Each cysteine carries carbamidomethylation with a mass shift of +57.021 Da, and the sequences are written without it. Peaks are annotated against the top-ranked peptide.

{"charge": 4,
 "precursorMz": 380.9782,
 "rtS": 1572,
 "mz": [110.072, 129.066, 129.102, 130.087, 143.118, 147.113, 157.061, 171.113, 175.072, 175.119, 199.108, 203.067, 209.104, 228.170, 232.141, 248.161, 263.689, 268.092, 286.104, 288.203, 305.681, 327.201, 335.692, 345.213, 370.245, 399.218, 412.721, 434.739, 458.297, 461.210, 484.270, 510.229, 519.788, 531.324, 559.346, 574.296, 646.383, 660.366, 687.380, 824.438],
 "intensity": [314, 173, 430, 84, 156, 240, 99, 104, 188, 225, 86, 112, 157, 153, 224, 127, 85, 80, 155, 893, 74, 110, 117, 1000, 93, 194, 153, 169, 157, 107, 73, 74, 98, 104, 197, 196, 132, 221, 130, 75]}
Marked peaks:
mz,ion
175.119,y1 +R
288.203,y2 +I
531.324,y4 +KD
660.366,y5 +E
399.218,y6^2+ +H
434.739,y7^2+ +A
484.270,y8^2+ +V
519.788,y9^2+ +A
370.245,b3 +LKQ
510.229,internal-HEKD
110.072,imm(H)
Putative peptide: LKQLAVAHEKDIR, probability 0.99
Mods: none
Chemical formula: C67H117N21O19
Matched intensity: 33%
Backbone bonds with an ion: 9 of 12
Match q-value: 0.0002
Source protein: Electron transfer flavoprotein-ubiquinone oxidoreductase, mitochondrial (ETFDH, Q16134)
Residues: 87-99
Precursor neutral mass: 1519.884 Da

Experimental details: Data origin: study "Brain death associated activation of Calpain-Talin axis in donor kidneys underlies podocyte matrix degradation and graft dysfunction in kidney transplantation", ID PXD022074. The material is from Homo sapiens. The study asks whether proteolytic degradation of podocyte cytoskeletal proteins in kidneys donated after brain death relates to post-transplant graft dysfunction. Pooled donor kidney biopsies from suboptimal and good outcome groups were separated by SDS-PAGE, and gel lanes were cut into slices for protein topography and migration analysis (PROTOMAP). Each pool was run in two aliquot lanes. Recorded for this sample: run type: fraction series; material: kidney cortex biopsy, pooled; fraction: gel slice 11. Enzyme used for proteolysis: trypsin. The instrument used was Q Exactive HF.